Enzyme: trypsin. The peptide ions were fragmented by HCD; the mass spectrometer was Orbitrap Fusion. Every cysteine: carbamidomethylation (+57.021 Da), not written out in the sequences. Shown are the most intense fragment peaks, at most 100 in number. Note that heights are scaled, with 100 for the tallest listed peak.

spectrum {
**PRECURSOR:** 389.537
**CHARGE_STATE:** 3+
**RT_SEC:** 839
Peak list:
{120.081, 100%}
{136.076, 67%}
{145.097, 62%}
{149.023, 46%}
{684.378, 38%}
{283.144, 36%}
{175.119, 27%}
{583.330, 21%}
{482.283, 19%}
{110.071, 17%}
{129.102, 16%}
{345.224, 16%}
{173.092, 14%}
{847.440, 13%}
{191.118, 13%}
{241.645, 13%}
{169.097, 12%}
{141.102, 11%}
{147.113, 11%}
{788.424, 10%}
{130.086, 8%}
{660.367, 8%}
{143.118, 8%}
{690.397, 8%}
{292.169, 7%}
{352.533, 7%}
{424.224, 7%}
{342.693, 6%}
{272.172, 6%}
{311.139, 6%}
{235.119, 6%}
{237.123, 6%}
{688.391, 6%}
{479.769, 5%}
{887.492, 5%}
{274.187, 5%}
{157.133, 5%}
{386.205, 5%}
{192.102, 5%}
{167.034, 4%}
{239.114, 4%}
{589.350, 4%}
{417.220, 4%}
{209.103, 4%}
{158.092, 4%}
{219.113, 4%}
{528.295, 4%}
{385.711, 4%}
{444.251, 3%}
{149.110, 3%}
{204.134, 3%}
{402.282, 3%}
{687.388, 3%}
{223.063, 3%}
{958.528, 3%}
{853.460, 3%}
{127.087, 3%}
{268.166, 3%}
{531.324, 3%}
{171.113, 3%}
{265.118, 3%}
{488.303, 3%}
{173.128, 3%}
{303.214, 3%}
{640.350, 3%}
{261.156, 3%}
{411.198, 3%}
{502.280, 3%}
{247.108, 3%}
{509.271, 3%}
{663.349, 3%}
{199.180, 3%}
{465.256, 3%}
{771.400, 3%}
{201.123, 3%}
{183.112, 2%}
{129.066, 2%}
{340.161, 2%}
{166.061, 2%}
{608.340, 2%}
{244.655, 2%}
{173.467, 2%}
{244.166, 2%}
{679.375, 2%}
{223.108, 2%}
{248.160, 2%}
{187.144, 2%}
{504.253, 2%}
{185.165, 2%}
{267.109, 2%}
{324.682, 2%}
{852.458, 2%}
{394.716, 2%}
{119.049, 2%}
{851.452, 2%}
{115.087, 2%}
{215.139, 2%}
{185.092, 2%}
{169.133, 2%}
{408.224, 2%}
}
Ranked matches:
1. TAFYTTHAVR (99%)
Modifications: none
Molecular formula: C53H79N15O15
Calculated monoisotopic mass: 1165.5880 Da
Share of listed intensity explained: 63%
Bond coverage: 8 of 9
Cleavage: one end was not made by the enzyme
Residues the ladder does not order: T1-A2
Peak identities:
ion	m/z
F immonium	120.08
Y immonium	136.08
a2	145.10
y6	684.38
internal FY-CO	283.14
y1	175.12
y5	583.33
y4	482.28
H immonium	110.07
y3	345.22
b2	173.09
y7	847.44
internal AF-CO	191.12
y4(2+)	241.65
internal AV-CO	143.12
y5(2+)	292.17
y7(2+)	424.22
y6(2+)	342.69
internal FY	311.14
internal YT-CO	237.12
y2	274.19
internal TH	239.11
internal HA	209.10
y1-NH3	158.09
internal AF	219.11
internal AV	171.11
internal YT	265.12
internal TTHA	411.20
internal YT-H2O	247.11
y4-NH3	465.26
internal TTH	340.16